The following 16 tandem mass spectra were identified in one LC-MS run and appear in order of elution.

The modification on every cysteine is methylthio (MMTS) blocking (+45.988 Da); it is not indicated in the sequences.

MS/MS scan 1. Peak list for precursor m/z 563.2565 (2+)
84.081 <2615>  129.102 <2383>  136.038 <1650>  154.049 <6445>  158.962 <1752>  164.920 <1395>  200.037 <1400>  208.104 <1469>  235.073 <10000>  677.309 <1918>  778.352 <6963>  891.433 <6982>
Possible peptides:
1. SM[+15.9949]ITSEGEQK: 90%
Matched intensity: 69%
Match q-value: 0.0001
Protein's organism: Saccharomyces cerevisiae
Stretches of unproven order: S1-M2, S5-K10
Peak assignments: immonium K-NH3 84.081 | y1-H2O 129.102 | b2 235.073 | y6 677.309 | y7 778.352 | y8 891.433

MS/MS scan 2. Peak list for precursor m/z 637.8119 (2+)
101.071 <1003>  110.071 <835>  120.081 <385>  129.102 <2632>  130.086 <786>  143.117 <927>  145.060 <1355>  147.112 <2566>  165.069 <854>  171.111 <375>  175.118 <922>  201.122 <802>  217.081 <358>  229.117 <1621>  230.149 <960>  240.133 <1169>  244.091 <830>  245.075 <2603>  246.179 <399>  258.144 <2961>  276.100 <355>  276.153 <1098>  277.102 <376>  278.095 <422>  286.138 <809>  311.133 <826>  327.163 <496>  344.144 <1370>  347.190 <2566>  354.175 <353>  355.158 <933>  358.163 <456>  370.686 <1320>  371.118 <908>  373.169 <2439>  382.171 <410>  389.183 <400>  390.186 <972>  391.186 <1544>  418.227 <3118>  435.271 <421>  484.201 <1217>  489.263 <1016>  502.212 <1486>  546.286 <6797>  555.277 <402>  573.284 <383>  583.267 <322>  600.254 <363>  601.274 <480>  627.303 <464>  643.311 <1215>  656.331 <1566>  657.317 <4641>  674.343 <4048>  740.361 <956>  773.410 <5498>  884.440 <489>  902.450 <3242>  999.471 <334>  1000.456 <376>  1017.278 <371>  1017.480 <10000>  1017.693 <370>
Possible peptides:
1. SGIDEVQGAAAEK: 99%
Matched intensity: 81%
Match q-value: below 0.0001
Protein's organism: Saccharomyces cerevisiae
Stretches of unproven order: S1-G2
Peak assignments: immonium Q 101.071 | y1-H2O 129.102 | y1-NH3 130.086 | int GI-CO 143.117 | b2 145.060 | y1 147.112 | int GI 171.111 | int ID-CO 201.122 | int DE-CO 217.081 | int ID 229.117 | a3 230.149 | b3-H2O 240.133 | int DE 245.075 | b3 258.144 | y2 276.153 | int GID 286.138 | int DEV 344.144 | y3 347.190 | b4-H2O 355.158 | b4 373.169 | y4 418.227 | b5-H2O 484.201 | y5 489.263 | b5 502.212 | y6 546.286 | a6 573.284 | b6-H2O 583.267 | b6 601.274 | y7-H2O 656.331 | y7-NH3 657.317 | y7 674.343 | y8 773.410 | y9-H2O 884.440 | y9 902.450 | b11 999.471 | y10-NH3 1000.456 | y10 1017.480

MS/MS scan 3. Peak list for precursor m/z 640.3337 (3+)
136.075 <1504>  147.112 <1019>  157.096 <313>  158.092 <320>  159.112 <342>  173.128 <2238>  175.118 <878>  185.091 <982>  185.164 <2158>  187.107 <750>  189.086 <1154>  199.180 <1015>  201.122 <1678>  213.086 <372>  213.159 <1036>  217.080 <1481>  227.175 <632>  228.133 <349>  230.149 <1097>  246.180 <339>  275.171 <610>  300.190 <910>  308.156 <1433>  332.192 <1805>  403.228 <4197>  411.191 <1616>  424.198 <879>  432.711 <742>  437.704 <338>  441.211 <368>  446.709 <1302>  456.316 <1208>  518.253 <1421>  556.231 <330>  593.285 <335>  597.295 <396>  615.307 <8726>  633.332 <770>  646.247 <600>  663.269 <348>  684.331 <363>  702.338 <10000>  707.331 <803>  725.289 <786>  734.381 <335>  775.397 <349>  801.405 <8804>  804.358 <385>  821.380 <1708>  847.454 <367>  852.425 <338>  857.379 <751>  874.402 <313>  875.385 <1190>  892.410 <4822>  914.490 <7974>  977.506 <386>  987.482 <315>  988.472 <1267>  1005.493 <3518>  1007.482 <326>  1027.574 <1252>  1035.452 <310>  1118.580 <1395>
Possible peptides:
1. TKTDFNNAILVSPDAGGAK: 99%
Matched intensity: 85%
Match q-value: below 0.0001
Protein's organism: Saccharomyces cerevisiae
Stretches of unproven order: T1-K2, T3-F5, G17-A18
Peak assignments: y1 147.112 | b3-H2O^2 157.096 | int VS-CO 159.112 | int SP 185.091 | int LV-CO 185.164 | int VS 187.107 | int TD-CO 189.086 | int IL-CO 199.180 | y2-NH3 201.122 | int PD 213.086 | int LV 213.159 | int TD 217.080 | int IL 227.175 | b2 230.149 | y3 275.171 | int LVS 300.190 | y7^2 308.156 | y4 332.192 | y5 403.228 | b7^2 411.191 | b8-H2O^2 437.704 | b8^2 446.709 | y6 518.253 | b5 593.285 | y7-H2O 597.295 | y7 615.307 | y8-H2O 684.331 | y8 702.338 | b6 707.331 | y9 801.405 | b7 821.380 | b8-H2O 874.402 | b8-NH3 875.385 | b8 892.410 | y10 914.490 | a9 977.506 | b9-H2O 987.482 | b9-NH3 988.472 | b9 1005.493 | y11 1027.574 | b10 1118.580

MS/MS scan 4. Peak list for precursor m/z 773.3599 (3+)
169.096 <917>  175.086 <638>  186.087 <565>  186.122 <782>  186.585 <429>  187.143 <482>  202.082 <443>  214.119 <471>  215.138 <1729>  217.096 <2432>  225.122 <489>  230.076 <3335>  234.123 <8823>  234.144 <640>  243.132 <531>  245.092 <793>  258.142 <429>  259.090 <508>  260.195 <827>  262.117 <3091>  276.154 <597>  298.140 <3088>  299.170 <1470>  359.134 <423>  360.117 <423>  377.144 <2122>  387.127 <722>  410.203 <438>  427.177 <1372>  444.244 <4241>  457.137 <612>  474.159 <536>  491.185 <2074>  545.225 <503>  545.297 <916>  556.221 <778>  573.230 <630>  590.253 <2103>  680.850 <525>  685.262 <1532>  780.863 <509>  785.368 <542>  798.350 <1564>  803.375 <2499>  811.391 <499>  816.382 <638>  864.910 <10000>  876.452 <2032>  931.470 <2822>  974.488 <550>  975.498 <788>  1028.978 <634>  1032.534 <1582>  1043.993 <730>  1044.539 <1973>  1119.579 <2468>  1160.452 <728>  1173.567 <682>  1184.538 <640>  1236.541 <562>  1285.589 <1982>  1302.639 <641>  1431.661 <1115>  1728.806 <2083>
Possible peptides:
1. NFDNVPAEEEEIKEETPAEK: 99%
Matched intensity: 69%
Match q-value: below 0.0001
Protein's organism: Saccharomyces cerevisiae
Stretches of unproven order: N1-F2, E10-I12, P17-A18, E19-K20
Peak assignments: int PA 169.096 | int NV-CO 186.122 | int DN-CO 202.082 | int NV 214.119 | int EI-CO 215.138 | int EI-H2O 225.122 | int DN 230.076 | a2 234.123 | int EI 243.132 | b2-NH3 245.092 | y2-H2O 258.142 | int EE 259.090 | b2 262.117 | y2 276.154 | int PAE 298.140 | b3-H2O 359.134 | b3-NH3 360.117 | b3 377.144 | int PAEE 427.177 | y4 444.244 | b4-NH3 474.159 | b4 491.185 | y5 545.297 | int PAEEE 556.221 | b5-NH3 573.230 | b5 590.253 | int PAEEEE 685.262 | y13^2 780.863 | y7-H2O 785.368 | y7 803.375 | y14^2 816.382 | y15^2 864.910 | y8 931.470 | y18^2 1028.978 | y11 1302.639 | y15 1728.806

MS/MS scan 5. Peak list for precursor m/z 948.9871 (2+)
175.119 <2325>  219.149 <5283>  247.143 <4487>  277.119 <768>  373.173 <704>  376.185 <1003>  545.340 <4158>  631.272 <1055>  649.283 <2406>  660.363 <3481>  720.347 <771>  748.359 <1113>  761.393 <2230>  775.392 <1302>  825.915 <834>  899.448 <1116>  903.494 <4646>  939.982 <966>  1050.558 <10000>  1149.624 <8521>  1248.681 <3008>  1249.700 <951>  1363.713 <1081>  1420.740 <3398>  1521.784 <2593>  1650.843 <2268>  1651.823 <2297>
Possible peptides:
1. VFETGDVVFKDDKLER: 99%
Matched intensity: 94%
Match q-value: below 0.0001
Protein's organism: Saccharomyces cerevisiae
Stretches of unproven order: K13-E15
Peak assignments: y1 175.119 | a2 219.149 | b2 247.143 | int FE 277.119 | int TGDV 373.173 | b3 376.185 | y4 545.340 | b6-H2O 631.272 | b6 649.283 | y5 660.363 | b7 748.359 | y13^2 761.393 | y6 775.392 | y14^2 825.915 | y15^2 899.448 | y7 903.494 | parent-H2O^2 939.982 | y8 1050.558 | y9 1149.624 | y10 1248.681 | y11 1363.713 | y12 1420.740 | y13 1521.784 | y14 1650.843

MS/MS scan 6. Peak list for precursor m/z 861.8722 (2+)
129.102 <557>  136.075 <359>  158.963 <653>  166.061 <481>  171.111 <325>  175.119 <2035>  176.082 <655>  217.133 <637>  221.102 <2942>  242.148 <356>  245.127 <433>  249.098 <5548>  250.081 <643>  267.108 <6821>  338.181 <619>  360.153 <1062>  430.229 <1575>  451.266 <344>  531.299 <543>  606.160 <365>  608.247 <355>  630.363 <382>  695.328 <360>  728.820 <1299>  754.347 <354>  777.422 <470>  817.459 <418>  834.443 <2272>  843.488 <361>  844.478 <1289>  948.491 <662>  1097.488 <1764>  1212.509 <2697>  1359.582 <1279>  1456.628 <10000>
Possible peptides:
1. EHPFDCNGPTQIYR: 99%
Matched intensity: 77%
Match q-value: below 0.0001
Protein's organism: Saccharomyces cerevisiae
Stretches of unproven order: E1-H2, P9-Q11
Peak assignments: immonium Y 136.075 | y1 175.119 | int PF-CO 217.133 | int QI 242.148 | int PF 245.127 | b2-H2O 249.098 | b2 267.108 | y2 338.181 | int PFD 360.153 | y3 451.266 | b5-H2O 608.247 | y12^2 728.820 | y6 777.422 | y7 834.443 | y8 948.491 | y9 1097.488 | y10 1212.509 | y11 1359.582 | y12 1456.628

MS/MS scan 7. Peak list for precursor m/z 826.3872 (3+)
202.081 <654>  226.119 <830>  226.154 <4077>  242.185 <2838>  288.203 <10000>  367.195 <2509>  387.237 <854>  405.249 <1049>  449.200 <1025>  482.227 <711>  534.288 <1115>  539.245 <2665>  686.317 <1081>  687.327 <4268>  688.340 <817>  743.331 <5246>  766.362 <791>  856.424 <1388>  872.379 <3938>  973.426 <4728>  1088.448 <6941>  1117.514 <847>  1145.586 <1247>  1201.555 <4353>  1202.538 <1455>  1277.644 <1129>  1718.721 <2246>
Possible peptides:
1. LKYEPKPDSSMLDTEGFGDGYK: 99%
Matched intensity: 66%
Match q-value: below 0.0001
Protein's organism: Saccharomyces cerevisiae
Stretches of unproven order: L1-K2, P5-K6, P7-S10, G20-K22
Peak assignments: int PK 226.154 | b2 242.185 | y3 367.195 | b3-H2O 387.237 | b3 405.249 | y4 482.227 | b4 534.288 | y5 539.245 | y6 686.317 | y7 743.331 | y8 872.379 | y9 973.426 | y10 1088.448 | b10 1145.586 | y11 1201.555 | y16 1718.721

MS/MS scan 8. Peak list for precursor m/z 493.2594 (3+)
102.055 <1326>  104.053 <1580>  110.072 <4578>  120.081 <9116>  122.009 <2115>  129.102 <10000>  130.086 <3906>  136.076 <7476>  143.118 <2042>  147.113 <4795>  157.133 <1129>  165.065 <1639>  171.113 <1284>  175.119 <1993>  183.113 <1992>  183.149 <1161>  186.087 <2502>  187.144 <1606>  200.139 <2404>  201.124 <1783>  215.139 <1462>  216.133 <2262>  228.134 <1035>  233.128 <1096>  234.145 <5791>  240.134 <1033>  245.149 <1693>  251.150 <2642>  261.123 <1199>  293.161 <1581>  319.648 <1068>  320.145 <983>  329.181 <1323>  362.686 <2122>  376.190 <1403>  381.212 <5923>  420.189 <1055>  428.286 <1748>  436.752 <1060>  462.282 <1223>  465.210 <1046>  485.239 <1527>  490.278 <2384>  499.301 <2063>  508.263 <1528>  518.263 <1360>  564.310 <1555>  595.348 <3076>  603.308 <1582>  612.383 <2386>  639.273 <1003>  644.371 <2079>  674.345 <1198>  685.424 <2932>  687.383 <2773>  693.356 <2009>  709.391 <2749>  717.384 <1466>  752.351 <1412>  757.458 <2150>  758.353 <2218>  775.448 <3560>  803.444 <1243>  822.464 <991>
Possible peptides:
1. QKLHCLNTLFSK: 99%
Matched intensity: 44%
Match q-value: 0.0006
Protein's organism: Saccharomyces cerevisiae
Stretches of unproven order: Q1-C5, T8-L9
Peak assignments: immonium H 110.072 | b2-H2O^2 120.081 | y1-H2O 129.102 | y1-NH3 130.086 | y1 147.113 | y2-H2O 216.133 | y2 234.145 | b2-NH3 240.134 | b4-H2O^2 245.149 | b5-H2O^2 319.648 | b5-NH3^2 320.145 | int LNT 329.181 | b6-H2O^2 376.190 | y3 381.212 | b4-NH3 490.278 | y5 595.348 | b5-NH3 639.273 | y6 709.391 | b6-NH3 752.351 | y7 822.464

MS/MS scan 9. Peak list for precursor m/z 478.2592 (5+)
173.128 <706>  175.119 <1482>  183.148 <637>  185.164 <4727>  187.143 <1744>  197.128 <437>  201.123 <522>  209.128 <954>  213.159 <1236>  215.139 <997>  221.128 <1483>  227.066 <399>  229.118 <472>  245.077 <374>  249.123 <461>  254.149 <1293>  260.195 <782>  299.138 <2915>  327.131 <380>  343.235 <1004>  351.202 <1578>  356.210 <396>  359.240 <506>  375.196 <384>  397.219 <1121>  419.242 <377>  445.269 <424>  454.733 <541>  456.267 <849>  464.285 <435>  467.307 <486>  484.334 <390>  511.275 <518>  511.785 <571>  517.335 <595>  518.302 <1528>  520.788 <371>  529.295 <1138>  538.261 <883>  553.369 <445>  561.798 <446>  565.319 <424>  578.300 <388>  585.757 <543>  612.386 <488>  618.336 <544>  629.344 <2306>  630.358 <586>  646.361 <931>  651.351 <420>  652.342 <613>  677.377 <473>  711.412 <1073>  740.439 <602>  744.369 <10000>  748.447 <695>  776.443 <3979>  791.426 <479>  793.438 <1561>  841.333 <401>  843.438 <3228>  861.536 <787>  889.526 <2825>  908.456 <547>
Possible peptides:
1. VYRPLFIVEDDESLGHKELK: 90%
Matched intensity: 20%
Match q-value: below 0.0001
Protein's organism: Saccharomyces cerevisiae
Stretches of unproven order: V1-R3, P4-F6, V8-D10, S13-L14, G15-H16, K17-E18, L19-K20
Peak assignments: y2 260.195 | y6^2 356.210 | b3 419.242 | b7^2 445.269 | y8^2 456.267 | y9-H2O^2 511.785 | y4 517.335 | y9^2 520.788 | y10^2 578.300 | y6 711.412 | a6 748.447 | b6 776.443 | a7 861.536 | b7 889.526

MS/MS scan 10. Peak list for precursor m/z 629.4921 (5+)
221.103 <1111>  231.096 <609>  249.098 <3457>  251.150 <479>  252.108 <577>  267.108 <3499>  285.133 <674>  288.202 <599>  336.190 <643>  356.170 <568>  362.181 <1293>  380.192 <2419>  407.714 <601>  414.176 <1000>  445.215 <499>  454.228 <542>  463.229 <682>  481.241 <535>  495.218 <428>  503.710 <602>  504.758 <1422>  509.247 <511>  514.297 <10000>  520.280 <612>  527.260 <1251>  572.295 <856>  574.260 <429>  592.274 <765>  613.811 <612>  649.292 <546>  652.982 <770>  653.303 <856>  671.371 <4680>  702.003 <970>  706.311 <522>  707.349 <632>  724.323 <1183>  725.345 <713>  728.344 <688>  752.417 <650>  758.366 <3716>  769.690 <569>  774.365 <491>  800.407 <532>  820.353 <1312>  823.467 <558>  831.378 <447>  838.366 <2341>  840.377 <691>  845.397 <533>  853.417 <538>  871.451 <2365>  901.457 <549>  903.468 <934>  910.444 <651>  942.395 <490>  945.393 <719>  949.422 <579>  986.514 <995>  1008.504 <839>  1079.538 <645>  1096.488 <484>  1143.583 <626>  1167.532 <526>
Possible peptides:
1. EHLTEGGNMAFHNHLNDFAHIEDPLER: 99%
Matched intensity: 64%
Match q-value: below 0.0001
Protein's organism: Saccharomyces cerevisiae
Stretches of unproven order: E1-H2, M9-A10, H14-L15, N16-D17, E22-D23, P24-R27
Peak assignments: int TE 231.096 | b2-H2O 249.098 | int HL 251.150 | int HN 252.108 | b2 267.108 | int FH 285.133 | int AFH 356.170 | b3-H2O 362.181 | b3 380.192 | b4-H2O 463.229 | b4 481.241 | int HIED 495.218 | y8^2 504.758 | y4 514.297 | b5-H2O 592.274 | y10^2 613.811 | b6-H2O 649.292 | y16^3 652.982 | y17^3 702.003 | b7-H2O 706.311 | b7 724.323 | y12^2 728.344 | y6 758.366 | b8-H2O 820.353 | b8 838.366 | y22^3 845.397 | y14^2 853.417 | y7 871.451 | y15^2 910.444 | y8 1008.504 | y9 1079.538

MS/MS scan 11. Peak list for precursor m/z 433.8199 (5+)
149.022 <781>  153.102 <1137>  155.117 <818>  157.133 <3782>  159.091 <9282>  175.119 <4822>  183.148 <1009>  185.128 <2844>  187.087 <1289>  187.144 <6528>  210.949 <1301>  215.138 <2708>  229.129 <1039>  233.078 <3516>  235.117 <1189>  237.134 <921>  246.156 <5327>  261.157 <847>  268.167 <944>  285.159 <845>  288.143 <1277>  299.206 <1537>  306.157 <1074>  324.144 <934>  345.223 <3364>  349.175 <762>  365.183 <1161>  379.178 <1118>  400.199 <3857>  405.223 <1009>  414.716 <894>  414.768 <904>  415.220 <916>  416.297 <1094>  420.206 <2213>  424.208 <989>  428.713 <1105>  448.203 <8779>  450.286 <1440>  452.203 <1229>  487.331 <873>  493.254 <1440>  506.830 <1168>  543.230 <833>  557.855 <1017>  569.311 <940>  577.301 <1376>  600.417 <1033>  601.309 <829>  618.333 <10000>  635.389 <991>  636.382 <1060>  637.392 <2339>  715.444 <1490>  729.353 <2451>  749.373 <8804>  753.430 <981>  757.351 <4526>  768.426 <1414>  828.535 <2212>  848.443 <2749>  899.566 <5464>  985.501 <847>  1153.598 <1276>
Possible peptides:
1. KVACIGAWHPAHVMWSVAR: 99%
Matched intensity: 49%
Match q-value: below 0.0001
Protein's organism: Saccharomyces cerevisiae
Stretches of unproven order: K1-A3, I5-H9, P10-A11, W15-S16
Peak assignments: immonium W 159.091 | y1 175.119 | y2-NH3 229.129 | int HP 235.117 | int HV 237.134 | y2 246.156 | b3 299.206 | int HPA 306.157 | int WH 324.144 | y3 345.223 | int PAHV 405.223 | a4 420.206 | b4 448.203 | int GAWH 452.203 | y8^2 493.254 | y10^2 577.301 | y5-NH3 601.309 | y5 618.333 | y6 749.373 | y7 848.443 | y8 985.501 | y10 1153.598

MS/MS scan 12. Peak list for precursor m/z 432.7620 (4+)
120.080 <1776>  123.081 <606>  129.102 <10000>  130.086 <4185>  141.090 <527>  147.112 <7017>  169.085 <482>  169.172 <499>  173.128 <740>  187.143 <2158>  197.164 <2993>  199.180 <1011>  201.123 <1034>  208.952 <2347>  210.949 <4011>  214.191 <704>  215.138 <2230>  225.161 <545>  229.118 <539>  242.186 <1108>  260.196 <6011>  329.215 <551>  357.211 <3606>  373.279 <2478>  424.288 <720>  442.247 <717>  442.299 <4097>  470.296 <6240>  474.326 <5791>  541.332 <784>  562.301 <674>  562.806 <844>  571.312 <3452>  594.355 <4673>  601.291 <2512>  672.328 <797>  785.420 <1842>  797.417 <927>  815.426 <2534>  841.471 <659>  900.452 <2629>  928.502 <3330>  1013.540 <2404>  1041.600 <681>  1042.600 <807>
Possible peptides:
1. KIDLASIREDITLLK: 99%
Matched intensity: 67%
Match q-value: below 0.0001
Protein's organism: Saccharomyces cerevisiae
Stretches of unproven order: K1-I2, S6-D10
Peak assignments: y1-H2O 129.102 | y1-NH3 130.086 | y1 147.112 | int SI-CO 173.128 | y3^2 187.143 | int SI 201.123 | a2 214.191 | int IT 215.138 | b2-NH3 225.161 | int ID 229.118 | b2 242.186 | y2 260.196 | a3 329.215 | b3 357.211 | y3 373.279 | a4 442.299 | b4 470.296 | y4 474.326 | b5 541.332 | b10-H2O^2 562.301 | b10-H2O^2+i 562.806 | b10^2 571.312 | y10^2 594.355

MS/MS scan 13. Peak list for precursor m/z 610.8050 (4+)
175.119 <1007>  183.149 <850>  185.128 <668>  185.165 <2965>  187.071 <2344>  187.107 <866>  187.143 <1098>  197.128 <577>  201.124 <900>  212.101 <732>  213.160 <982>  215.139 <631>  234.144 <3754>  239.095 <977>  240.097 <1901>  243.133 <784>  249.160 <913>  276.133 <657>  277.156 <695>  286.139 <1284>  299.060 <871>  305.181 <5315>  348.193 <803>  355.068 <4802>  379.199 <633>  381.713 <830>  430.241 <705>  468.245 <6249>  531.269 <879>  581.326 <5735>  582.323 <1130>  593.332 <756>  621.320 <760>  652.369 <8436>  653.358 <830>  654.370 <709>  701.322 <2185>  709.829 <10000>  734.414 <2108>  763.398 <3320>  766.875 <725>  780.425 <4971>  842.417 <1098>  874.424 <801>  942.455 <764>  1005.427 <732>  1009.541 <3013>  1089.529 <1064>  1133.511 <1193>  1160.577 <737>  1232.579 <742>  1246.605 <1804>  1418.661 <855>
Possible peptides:
1. DAVKDREQFVDDLEQALYASK: 99%
Matched intensity: 62%
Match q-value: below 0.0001
Protein's organism: Saccharomyces cerevisiae
Stretches of unproven order: D1-A2, K4-Q8, V10-D12, L13-E14, S20-K21
Peak assignments: int AL 185.128 | b2 187.071 | int LE-CO 215.139 | y2 234.144 | int LE 243.133 | int LY-CO 249.160 | int QF 276.133 | int LY 277.156 | b3 286.139 | y3 305.181 | int ALY 348.193 | y7-H2O^2 381.713 | y4 468.245 | y5 581.326 | y6 652.369 | b12-NH3^2 701.322 | b12^2 709.829 | y7-NH3 763.398 | y7 780.425 | b8 942.455 | b9 1089.529 | b12 1418.661

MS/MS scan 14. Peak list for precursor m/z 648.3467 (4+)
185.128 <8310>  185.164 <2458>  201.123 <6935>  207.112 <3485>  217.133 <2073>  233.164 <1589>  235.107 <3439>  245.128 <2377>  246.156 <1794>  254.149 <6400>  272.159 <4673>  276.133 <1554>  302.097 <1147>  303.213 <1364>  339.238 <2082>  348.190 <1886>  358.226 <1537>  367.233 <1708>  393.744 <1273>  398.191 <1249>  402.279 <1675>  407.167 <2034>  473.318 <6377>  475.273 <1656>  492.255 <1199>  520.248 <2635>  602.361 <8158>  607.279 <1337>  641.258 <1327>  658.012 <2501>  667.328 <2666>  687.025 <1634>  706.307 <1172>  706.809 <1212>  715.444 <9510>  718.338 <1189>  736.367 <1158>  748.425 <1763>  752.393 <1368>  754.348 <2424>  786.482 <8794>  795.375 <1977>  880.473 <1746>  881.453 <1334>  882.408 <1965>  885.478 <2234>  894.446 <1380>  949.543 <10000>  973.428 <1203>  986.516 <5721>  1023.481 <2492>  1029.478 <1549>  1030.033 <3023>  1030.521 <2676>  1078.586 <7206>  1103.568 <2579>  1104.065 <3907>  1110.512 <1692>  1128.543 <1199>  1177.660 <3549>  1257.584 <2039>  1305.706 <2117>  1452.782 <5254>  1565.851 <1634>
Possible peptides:
1. ALSIFSPDGHIFQVEYALEAVKR: 99%
Matched intensity: 72%
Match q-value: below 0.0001
Protein's organism: Saccharomyces cerevisiae
Stretches of unproven order: A1-L2, P7-D8, G9-H10, K22-R23
Peak assignments: b2 185.128 | int LS 201.123 | int FS-CO 207.112 | int FS 235.107 | b3-H2O 254.149 | b3 272.159 | int FQ 276.133 | y2 303.213 | int SIF 348.190 | y6^2 358.226 | b4-H2O 367.233 | y7^2 393.744 | y3 402.279 | int PDGH 407.167 | y4 473.318 | y8^2 475.273 | int PDGHI 520.248 | y5 602.361 | y17^3 658.012 | y18^3 687.025 | y6 715.444 | y7 786.482 | y15^2 880.473 | y8 949.543 | y17^2 986.516 | y18^2 1030.033 | y9 1078.586 | y19^2 1103.568 | y19^2+i 1104.065 | y10 1177.660 | y11 1305.706 | y12 1452.782 | y13 1565.851

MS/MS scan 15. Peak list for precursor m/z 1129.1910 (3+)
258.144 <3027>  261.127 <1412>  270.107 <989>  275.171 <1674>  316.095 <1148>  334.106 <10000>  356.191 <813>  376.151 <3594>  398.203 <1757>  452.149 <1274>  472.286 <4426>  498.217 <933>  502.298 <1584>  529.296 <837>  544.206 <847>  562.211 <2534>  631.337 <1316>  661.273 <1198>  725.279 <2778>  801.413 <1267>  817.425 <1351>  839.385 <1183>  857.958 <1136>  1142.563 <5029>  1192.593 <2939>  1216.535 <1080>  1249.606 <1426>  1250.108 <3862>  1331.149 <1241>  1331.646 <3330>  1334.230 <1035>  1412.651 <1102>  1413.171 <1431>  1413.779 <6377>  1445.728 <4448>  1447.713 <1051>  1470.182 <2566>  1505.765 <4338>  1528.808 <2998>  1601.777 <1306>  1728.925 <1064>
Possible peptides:
1. GEM[+15.9949]LDYYDVSGCYILRPPSYAIWENIQK: 90%
Matched intensity: 63%
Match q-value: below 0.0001
Protein's organism: Saccharomyces cerevisiae
Stretches of unproven order: G1-M3, D8-V9, S10-I14, P17-I22, N25-I26, Q27-K28
Peak assignments: y2-NH3 258.144 | int M[+15.9949]L 261.127 | b3-CH4SO 270.107 | y2 275.171 | b3-H2O 316.095 | b3 334.106 | int NIQ 356.191 | int M[+15.9949]LD 376.151 | b5-CH4SO 498.217 | y4 502.298 | b5-H2O 544.206 | b5 562.211 | y5 631.337 | b6 725.279 | y13^2 801.413 | y6 817.425 | y14^2 857.958 | y19^2 1142.563 | y21^2 1249.606 | y21^2+i 1250.108 | y22^2 1331.149 | y11-NH3 1331.646 | y23^2 1412.651 | y12 1445.728 | y24^2 1470.182

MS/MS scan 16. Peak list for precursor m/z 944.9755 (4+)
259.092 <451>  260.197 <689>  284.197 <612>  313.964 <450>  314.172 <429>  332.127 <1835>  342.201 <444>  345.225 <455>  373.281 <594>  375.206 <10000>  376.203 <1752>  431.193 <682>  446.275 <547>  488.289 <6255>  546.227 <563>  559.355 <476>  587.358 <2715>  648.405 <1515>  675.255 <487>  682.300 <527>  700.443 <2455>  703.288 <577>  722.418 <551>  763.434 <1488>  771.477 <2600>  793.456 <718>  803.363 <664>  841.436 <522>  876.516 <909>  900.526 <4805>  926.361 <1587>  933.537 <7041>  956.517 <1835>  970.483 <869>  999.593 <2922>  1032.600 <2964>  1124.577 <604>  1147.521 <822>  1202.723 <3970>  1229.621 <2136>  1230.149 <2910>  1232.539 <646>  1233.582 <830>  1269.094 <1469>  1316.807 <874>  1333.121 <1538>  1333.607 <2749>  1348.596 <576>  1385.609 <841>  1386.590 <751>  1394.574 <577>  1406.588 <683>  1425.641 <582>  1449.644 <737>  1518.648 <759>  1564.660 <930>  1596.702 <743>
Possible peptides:
1. AMEVDEKPTETYSDVGGLDKQIEELVEAIVLPMK: 90%
Matched intensity: 46%
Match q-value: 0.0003
Protein's organism: Saccharomyces cerevisiae
Stretches of unproven order: A1-E3, P8-D14, V15-Q21, I22-E24, P32-K34
Peak assignments: int EE 259.092 | int AIV 284.197 | int EAI 314.172 | b3 332.127 | int ELV 342.201 | y3 375.206 | b4 431.193 | y4 488.289 | b5 546.227 | y5 587.358 | b6 675.255 | y6 700.443 | y7 771.477 | b7 803.363 | y8 900.526 | y9 999.593 | b21^2 1147.521 | b24^2 1333.121 | b14 1596.702

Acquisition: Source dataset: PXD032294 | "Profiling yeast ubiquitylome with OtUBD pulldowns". Material from Saccharomyces cerevisiae was analysed. Sample details: material: whole cell lysate, affinity pulldown eluate; medium: YPD; time: mid-exponential phase. The peptides come from proteins digested with trypsin. MS used: Q Exactive.